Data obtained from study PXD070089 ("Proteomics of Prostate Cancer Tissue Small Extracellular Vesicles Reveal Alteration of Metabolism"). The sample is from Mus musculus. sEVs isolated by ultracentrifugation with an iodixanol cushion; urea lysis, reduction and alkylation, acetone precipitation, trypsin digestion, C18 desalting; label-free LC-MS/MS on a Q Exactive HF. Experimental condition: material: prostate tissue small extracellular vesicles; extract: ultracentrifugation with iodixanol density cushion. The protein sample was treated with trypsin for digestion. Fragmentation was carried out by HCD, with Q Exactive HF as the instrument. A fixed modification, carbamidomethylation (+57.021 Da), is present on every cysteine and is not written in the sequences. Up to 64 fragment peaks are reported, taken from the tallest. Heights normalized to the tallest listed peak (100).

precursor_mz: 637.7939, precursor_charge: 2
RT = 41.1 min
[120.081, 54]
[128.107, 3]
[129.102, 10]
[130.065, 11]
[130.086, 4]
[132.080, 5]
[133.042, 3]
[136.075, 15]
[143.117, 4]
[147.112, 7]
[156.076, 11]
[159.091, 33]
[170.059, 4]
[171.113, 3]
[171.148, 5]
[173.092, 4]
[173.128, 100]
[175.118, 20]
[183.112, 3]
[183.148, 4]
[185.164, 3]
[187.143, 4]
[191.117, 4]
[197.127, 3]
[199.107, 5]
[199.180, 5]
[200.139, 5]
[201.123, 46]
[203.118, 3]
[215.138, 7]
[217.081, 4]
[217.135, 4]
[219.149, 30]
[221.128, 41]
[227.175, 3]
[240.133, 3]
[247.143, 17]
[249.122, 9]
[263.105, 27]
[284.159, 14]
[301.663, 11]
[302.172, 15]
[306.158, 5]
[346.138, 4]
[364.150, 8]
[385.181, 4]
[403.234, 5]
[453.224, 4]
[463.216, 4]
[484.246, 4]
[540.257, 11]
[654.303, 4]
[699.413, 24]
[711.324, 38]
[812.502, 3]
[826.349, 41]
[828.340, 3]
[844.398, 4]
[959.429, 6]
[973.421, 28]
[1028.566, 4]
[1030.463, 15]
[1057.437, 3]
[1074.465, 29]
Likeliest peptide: SLTFDGNSFMR [0.99]
Molecular formula: C55H83N15O18S; Calculated mass: 1273.5761 Da; Error: -2.3 ppm; Protein: Mucin-2 (Fcgbpl1, E9PVG8); Organism: Mus musculus; Cleavage: one end was not made by the enzyme
Annotation:
[120.081, 54] <immonium F>
[128.107, 3] <?>
[129.102, 10] <?>
[130.065, 11] <?>
[130.086, 4] <?>
[132.080, 5] <?>
[133.042, 3] <?>
[136.075, 15] <?>
[143.117, 4] <?>
[147.112, 7] <?>
[156.076, 11] <?>
[159.091, 33] <?>
[170.059, 4] <?>
[171.113, 3] <?>
[171.148, 5] <?>
[173.092, 4] <?>
[173.128, 100] <a2+>
[175.118, 20] <y1+>
[183.112, 3] <b2-H2O+>
[183.148, 4] <?>
[185.164, 3] <?>
[187.143, 4] <int. LT-CO>
[191.117, 4] <?>
[197.127, 3] <int. LT-H2O>
[199.107, 5] <?>
[199.180, 5] <?>
[200.139, 5] <?>
[201.123, 46] <b2+>
[203.118, 3] <?>
[215.138, 7] <int. LT>
[217.081, 4] <?>
[217.135, 4] <?>
[219.149, 30] <?>
[221.128, 41] <int. TF-CO>
[227.175, 3] <?>
[240.133, 3] <?>
[247.143, 17] <?>
[249.122, 9] <int. TF>
[263.105, 27] <?>
[284.159, 14] <b3-H2O+>
[301.663, 11] <?>
[302.172, 15] <b3+>
[306.158, 5] <y2+>
[346.138, 4] <int. TFD-H2O>
[364.150, 8] <int. TFD>
[385.181, 4] <?>
[403.234, 5] <?>
[453.224, 4] <y3+>
[463.216, 4] <?>
[484.246, 4] <?>
[540.257, 11] <y4+>
[654.303, 4] <y5+>
[699.413, 24] <?>
[711.324, 38] <y6+>
[812.502, 3] <?>
[826.349, 41] <y7+>
[828.340, 3] <?>
[844.398, 4] <?>
[959.429, 6] <?>
[973.421, 28] <y8+>
[1028.566, 4] <?>
[1030.463, 15] <?>
[1057.437, 3] <y9-NH3+>
[1074.465, 29] <y9+>